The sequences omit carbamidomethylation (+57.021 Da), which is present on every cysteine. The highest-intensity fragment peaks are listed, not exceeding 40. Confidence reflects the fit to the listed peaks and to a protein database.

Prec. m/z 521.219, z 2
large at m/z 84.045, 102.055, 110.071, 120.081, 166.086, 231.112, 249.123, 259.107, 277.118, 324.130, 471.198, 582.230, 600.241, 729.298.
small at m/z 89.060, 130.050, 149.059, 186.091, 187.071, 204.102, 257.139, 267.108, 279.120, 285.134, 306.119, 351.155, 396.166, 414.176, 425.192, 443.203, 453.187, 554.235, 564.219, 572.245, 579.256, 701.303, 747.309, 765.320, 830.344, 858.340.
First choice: EFGEHFEF - confident
Formula: C50H60N10O15; Monoisotopic mass: 1040.4240 Da; Share of listed intensity explained: 78%; Cleavages seen: 5 of 7
Fragment ions: immonium E-18 = 84.045, a1 = 102.055, immonium H = 110.071, immonium F = 120.081, y1 = 166.086, internal GE = 187.071, a2 = 249.123, internal HF-28 = 257.139, b2-18 = 259.107, internal EH = 267.108, b2 = 277.118, internal HF = 285.134, internal GEH-18 = 306.119, internal GEH = 324.130, internal EHF-18 = 396.166, internal EHF = 414.176, internal FGEH = 471.198, a5 = 572.245, y4 = 579.256, b5-18 = 582.230, b5 = 600.241, b6-18 = 729.298, b6 = 747.309, y6 = 765.320, b7-18 = 858.340

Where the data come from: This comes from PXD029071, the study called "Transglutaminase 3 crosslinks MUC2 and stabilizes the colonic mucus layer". The material is from Mus musculus. The sample: strain: C57BL/6N; material: colonic mucus, MUC2 gel band; genotype: wild type. Protease for the digest: trypsin. Recorded with HCD fragmentation (instrument: Q Exactive HF).